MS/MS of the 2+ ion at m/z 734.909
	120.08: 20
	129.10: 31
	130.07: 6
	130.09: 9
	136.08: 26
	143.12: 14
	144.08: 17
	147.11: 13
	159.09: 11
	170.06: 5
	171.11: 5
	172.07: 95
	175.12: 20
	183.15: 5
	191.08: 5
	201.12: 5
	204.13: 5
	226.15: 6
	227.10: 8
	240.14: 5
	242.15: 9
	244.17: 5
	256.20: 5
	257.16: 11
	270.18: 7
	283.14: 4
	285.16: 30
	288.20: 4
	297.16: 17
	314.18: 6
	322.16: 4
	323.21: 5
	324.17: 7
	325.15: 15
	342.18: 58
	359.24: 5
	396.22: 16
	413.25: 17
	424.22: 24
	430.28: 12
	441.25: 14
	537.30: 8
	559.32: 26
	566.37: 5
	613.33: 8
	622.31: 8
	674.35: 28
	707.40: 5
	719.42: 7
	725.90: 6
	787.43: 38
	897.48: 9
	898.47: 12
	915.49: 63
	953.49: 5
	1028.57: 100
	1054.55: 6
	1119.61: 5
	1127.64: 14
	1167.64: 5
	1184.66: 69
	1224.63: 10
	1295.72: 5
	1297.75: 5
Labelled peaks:
  175.12 y1
  288.20 y2
  359.24 y3
  430.28 y4
  559.32 y5
  674.35 y6
  787.43 y7
  915.49 y8
  1028.57 y9
  1127.64 y10
  1184.66 y11
  1297.75 y12
  172.07 b2
  285.16 b3
  342.18 b4
  441.25 b5
  413.25 y4-NH3
  897.48 y8-H2O
  898.47 y8-NH3
  1167.64 y11-NH3
  324.17 b4-H2O
  144.08 a2
  257.16 a3
  314.18 a4
  725.90 prec-H2O++
  143.12 int. GI-CO
  171.11 int. GI
  242.15 int. IQ
  270.18 int. IGV
Peptide matches: {"[Carbamidomethyl]-GGIGVIQIDEAALR": "likely"}
Neutral mass: 1467.803 Da

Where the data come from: The sample was obtained from Arabidopsis thaliana. Recorded for this sample: material: anthers; time: flower stage 12-15; extract: immunoprecipitate. The protein sample was treated with trypsin for digestion. Fragmentation: HCD; instrument: LTQ.